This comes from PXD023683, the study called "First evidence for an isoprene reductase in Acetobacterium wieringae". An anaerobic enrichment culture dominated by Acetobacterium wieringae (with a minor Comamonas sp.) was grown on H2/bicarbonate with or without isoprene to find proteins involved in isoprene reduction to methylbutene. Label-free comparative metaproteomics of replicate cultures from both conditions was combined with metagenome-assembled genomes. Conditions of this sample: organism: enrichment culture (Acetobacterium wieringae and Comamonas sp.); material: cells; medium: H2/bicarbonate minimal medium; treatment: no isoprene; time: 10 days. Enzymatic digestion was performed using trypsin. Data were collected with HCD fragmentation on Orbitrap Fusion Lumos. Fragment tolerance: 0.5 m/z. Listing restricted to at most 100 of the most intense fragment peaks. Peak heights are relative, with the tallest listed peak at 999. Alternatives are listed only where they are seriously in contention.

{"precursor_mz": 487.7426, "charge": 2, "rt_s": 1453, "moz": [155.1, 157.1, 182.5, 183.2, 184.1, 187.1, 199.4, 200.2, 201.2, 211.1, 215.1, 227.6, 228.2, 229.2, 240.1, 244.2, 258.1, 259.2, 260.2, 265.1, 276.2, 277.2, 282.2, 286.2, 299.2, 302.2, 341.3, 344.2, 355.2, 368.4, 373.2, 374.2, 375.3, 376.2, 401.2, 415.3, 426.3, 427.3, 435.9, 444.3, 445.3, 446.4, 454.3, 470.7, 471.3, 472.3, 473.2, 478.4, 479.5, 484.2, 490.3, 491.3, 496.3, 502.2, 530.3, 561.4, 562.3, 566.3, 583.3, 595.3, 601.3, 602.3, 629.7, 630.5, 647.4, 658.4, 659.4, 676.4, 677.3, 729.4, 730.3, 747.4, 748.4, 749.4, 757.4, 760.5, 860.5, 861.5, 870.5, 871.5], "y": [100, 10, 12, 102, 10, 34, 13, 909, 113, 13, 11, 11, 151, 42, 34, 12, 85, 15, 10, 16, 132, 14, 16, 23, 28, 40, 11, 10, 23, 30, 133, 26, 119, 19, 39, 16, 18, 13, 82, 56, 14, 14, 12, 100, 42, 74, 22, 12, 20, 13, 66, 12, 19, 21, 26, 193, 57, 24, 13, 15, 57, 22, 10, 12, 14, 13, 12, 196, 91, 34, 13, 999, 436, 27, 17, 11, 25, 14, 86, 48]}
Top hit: NIADADVEK (99%)
PTMs: none
Formula: C40H67N11O17
Backbone bonds with an ion: 7 of 8
Precursor neutral mass: 973.471 Da
Peak labels:
y(2) 276.2
y(3) 375.3
y(4) 490.3
y(5) 561.4
y(6) 676.4
y(7) 747.4
y(8) 860.5
b(2) 228.2
b(3) 299.2
y(2)-H2O 258.1
y(4)-H2O 472.3
y(7)-H2O 729.4
a(2) 200.2
y(3) isotope 376.2
y(4) isotope 491.3
y(5) isotope 562.3
y(6) isotope 677.3
y(7) isotope 748.4
y(8) isotope 861.5